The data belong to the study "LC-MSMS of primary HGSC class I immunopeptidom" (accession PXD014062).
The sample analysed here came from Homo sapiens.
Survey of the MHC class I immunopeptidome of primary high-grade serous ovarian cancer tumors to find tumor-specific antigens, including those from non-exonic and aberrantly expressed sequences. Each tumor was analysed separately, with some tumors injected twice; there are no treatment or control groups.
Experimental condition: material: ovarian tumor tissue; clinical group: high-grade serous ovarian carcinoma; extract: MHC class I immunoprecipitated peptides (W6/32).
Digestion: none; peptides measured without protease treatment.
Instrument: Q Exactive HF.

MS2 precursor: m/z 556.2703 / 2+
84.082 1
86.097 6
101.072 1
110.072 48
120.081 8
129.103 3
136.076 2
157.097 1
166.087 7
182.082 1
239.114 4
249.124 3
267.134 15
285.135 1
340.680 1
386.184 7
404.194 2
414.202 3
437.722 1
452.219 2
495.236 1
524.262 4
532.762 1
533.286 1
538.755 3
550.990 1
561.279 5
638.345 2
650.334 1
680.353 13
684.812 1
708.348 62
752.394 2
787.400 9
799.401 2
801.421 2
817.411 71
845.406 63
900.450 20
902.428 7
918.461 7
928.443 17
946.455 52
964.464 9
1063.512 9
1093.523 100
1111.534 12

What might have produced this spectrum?
SPRGYFHTF
Estimated confidence: almost certain
Also possible: none

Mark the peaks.
110.07 → imm. H
120.08 → imm. F
136.08 → imm. Y
157.10 → a2
166.09 → y1
239.11 → int HT
249.12 → y2-H2O
267.13 → y2
285.14 → int FH
386.18 → y3-H2O
404.19 → y3
414.20 → b7-H2O^2
524.26 → int RGYF
533.29 → a5
561.28 → b5
680.35 → a6
708.35 → b6
817.41 → a7
845.41 → b7
918.46 → a8
928.44 → b8-H2O
946.46 → b8
1111.53 → p

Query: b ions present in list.
b5, b6, b7 and b8.

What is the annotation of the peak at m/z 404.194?
Identity of m/z 404.194: y3 - the last 3 residues (HTF), charge 1+.